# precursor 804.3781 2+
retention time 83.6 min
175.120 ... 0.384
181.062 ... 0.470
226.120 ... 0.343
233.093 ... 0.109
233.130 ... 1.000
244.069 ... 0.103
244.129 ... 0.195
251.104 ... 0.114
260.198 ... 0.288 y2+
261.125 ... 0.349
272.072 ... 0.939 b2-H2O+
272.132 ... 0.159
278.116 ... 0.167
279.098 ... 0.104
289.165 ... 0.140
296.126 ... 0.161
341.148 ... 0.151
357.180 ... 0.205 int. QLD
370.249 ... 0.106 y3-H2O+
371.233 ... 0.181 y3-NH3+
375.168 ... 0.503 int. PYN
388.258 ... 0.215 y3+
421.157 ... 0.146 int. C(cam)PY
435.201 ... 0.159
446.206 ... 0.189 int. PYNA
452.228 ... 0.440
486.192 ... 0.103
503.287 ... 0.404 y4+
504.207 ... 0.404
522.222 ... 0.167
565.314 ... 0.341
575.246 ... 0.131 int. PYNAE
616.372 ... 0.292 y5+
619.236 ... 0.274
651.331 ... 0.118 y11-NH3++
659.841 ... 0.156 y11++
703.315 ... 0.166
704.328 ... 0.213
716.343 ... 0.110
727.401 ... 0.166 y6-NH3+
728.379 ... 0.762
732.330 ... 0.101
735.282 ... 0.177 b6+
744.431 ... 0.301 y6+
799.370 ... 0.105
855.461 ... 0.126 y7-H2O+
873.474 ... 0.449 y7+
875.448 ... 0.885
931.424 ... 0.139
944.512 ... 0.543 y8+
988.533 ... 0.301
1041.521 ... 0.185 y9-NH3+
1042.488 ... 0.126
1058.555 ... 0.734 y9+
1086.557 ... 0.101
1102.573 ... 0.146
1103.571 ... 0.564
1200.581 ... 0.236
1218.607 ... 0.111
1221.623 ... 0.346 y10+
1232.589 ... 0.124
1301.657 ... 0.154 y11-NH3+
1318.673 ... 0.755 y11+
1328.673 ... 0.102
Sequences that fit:
* (ac)-SC(cam)PYNAEQLDQLK, near certain
PTMs: acetylation on the N-terminus and carbamidomethylation on C2
Molecular formula: C68H106N18O25S
Calculated mass: 1606.7297 Da
Error: +7.4 ppm
Matched intensity: 44%
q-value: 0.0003
Protein match: STI1 domain-containing protein (101742938, A0A8R2AL80)
Protein positions: 2-14

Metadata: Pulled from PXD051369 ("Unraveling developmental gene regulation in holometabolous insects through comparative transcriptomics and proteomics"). organism=Bombyx mori. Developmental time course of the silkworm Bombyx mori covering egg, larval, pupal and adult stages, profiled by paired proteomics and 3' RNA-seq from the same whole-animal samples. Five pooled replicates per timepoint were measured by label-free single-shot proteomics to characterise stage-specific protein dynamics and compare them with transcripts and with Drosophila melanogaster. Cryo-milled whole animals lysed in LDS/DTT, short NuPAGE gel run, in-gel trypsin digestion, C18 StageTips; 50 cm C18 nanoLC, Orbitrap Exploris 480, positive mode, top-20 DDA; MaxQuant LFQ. Conditions of this sample: material: whole animal; time: egg, freshly laid (white); stage: egg. Proteolysis: trypsin. Setup: Orbitrap Exploris 480, HCD.